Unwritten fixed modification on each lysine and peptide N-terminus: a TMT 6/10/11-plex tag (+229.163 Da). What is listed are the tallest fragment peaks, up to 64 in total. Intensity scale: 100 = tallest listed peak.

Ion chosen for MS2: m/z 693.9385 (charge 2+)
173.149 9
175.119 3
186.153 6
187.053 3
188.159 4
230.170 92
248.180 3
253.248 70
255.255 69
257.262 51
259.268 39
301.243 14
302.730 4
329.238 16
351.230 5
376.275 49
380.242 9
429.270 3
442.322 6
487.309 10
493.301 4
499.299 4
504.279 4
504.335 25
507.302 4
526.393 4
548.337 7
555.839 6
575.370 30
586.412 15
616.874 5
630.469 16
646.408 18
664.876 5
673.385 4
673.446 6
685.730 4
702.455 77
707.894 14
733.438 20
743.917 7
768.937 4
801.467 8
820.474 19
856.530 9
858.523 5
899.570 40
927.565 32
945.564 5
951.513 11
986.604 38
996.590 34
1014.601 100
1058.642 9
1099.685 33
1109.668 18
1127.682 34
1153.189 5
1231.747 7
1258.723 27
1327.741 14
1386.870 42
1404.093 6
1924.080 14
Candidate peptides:
  VISGQSPLK, 0.90
Chemical formula: C57[13C]8H113N13[15N]2O17; Theoretical neutral mass: 1385.8648 Da; Precursor error: -1.7 ppm; Intensity explained: 21%; Bond coverage: 6 of 8; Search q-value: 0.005; Neutral mass: 1385.862 Da
Peak identities: y(1) 376.275 | y(3) 586.412 | y(4) 673.446 | y(6) 858.523 | y(7) 945.564 | y(8) 1058.642 | b(1) 329.238 | b(2) 442.322 | b(6) 801.467 | a(1) 301.243 | parent 1386.870 | tag ion 230.170
Likely co-fragmented peptide: KDGPASLMSSAAQK (3+), giving y(2) 504.335 | y(3) 575.370 | y(4) 646.408 | b(2) 702.455 | y(5) 733.438 | y(6) 820.474 | b(4) 856.530 | b(5) 927.565 | y(7) 951.513 | b(6) 1014.601 | b(7) 1127.682 | b(8) 1258.723

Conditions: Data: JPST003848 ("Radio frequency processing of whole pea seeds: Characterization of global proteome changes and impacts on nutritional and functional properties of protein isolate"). Source organism: Lathyrus oleraceus subsp. oleraceus. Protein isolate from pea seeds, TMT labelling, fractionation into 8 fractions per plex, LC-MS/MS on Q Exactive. Sample details: material: seed protein isolate. The proteins had been digested by trypsin. The peptides were measured on Q Exactive.